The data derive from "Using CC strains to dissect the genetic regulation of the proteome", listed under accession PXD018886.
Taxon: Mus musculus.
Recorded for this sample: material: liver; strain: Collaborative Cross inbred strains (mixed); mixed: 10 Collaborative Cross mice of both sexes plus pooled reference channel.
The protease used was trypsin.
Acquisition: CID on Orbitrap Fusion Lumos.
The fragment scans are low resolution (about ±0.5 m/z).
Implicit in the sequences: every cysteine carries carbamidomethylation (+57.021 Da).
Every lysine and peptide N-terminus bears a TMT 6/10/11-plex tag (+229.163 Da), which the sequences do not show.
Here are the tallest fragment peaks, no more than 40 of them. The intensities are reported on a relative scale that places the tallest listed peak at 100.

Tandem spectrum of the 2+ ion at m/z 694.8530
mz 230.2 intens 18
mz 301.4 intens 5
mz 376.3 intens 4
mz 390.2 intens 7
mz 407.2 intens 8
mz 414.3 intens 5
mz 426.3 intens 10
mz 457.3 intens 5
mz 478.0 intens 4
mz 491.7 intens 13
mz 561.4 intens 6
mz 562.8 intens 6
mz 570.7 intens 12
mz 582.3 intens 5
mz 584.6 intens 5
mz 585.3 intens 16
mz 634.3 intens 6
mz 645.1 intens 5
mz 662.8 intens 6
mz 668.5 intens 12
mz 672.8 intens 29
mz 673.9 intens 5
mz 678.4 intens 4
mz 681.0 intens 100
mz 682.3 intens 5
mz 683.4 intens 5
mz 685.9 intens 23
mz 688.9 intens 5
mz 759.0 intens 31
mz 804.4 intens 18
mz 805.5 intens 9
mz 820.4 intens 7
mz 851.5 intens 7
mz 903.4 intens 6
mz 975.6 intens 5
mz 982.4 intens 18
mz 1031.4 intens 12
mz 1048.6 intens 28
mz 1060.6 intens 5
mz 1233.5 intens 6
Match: AASEEASGQGPR, probability 0.90
Mods: only the fixed ones; Precursor mass error: +1.4 ppm; Protein: SH2 domain-containing protein 4A (Sh2d4a, Q9D7V1); Residues: 148-159; Organism: Mus musculus; Residues whose order the peaks leave open: A1-G8, G10-R12
Assignments:
m/z 685.9: precursor-H2O 2+
m/z 457.3: y4
m/z 1060.6: b9